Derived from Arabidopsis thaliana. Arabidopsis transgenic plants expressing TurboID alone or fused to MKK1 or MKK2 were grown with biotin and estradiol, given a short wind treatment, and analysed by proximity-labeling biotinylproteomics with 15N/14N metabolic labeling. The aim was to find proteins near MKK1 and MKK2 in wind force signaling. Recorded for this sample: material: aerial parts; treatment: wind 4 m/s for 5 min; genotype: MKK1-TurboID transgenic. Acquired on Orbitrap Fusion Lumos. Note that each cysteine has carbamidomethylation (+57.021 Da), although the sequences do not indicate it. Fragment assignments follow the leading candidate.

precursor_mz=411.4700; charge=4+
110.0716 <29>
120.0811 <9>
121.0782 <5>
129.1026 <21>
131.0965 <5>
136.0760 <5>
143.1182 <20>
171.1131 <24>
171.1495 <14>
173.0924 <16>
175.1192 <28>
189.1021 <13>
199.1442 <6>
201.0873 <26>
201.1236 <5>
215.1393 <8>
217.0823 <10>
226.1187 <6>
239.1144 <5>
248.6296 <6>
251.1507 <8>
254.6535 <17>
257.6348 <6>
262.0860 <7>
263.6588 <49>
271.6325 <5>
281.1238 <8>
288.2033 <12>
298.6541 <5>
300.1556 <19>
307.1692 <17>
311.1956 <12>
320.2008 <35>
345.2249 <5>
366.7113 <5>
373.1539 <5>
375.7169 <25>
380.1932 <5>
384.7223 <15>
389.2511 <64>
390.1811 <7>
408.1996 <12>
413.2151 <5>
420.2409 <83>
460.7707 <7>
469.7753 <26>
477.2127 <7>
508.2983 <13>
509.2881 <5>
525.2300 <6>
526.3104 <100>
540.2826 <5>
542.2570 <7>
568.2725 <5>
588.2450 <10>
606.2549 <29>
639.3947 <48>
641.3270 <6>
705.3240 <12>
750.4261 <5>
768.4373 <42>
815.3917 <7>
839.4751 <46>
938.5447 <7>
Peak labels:
- 175.12: y1+
- 288.20: y2+
- 389.25: y3+
- 526.31: y4+
- 263.66: y4++
- 639.39: y5+
- 320.20: y5++
- 768.44: y6+
- 384.72: y6++
- 839.48: y7+
- 420.24: y7++
- 938.54: y8+
- 469.78: y8++
- 262.09: b2+
- 390.18: b3+
- 477.21: b4+
- 606.25: b5+
- 705.32: b6+
- 508.30: y4-H2O+
- 509.29: y4-NH3+
- 254.65: y4-H2O++
- 311.20: y5-H2O++
- 750.43: y6-H2O+
- 375.72: y6-H2O++
- 460.77: y8-H2O++
- 373.15: b3-NH3+
- 413.22: b4-CH4SO+
- 542.26: b5-CH4SO+
- 588.25: b5-H2O+
- 641.33: b6-CH4SO+
- 143.12: int. VA-CO
- 171.11: int. VA
- 171.15: int. VV-CO
- 173.09: int. AE-CO
- 199.14: int. VV
- 201.09: int. AE
- 215.14: int. TL
- 217.08: int. SE
- 239.11: int. HT
- 251.15: int. IH
- 300.16: int. VAE
- 380.19: int. EIH
- 110.07: imm(H)
Call: M(+15.99)NKSEVVAEIHTLR
P(correct): 99%
Elemental formula: C69H119N21O23S
Theoretical neutral mass: 1641.8508 Da
Bond coverage: 12 of 13
Protein match: Acetyl-CoA carboxylase 1 (ACC1, Q38970)
Location: 622-635
Residues whose order the peaks leave open: M1-N2